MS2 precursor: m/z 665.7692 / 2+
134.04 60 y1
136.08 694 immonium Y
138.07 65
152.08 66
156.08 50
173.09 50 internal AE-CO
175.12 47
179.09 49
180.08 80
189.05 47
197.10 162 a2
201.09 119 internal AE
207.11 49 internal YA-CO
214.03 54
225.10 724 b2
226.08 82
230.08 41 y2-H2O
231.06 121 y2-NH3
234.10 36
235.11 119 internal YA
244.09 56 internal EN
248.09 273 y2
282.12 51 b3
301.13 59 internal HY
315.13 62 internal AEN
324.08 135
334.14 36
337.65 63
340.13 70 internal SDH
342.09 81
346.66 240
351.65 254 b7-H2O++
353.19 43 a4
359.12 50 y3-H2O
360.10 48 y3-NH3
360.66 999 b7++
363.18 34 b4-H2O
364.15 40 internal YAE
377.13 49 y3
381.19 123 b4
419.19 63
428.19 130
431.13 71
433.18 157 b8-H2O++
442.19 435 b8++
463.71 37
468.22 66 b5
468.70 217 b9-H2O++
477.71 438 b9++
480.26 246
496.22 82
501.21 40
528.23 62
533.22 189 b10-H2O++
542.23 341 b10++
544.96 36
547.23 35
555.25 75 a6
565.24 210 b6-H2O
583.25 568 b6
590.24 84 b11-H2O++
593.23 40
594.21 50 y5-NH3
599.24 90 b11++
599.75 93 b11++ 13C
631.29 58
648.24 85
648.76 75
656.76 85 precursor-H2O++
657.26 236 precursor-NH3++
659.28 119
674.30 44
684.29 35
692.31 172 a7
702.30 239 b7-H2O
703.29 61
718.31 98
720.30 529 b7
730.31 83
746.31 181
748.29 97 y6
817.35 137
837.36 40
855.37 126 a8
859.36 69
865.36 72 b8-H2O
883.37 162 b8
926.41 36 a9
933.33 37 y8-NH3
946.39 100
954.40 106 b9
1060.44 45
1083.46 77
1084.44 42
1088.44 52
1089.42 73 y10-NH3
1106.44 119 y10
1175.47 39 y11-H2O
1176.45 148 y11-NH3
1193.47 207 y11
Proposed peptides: {"HSGVSDHYAEND": "firm"}
Modified residues: none | Formula: C54H75N17O23 | Error: +1.3 ppm | Explained intensity: 74% | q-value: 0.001 | From protein: Propionyl CoA carboxylase beta subunit (lpg1827, Q5ZUH1) | Species: Legionella pneumophila | Order not fixed by the main ion series: none

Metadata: Species listed for the study: Legionella pneumophila subsp. pneumophila and Legionella pneumophila subsp. pneumophila str. Philadelphia 1. Protein cleavage by trypsin. The mass spectrometer was Orbitrap Exploris 240.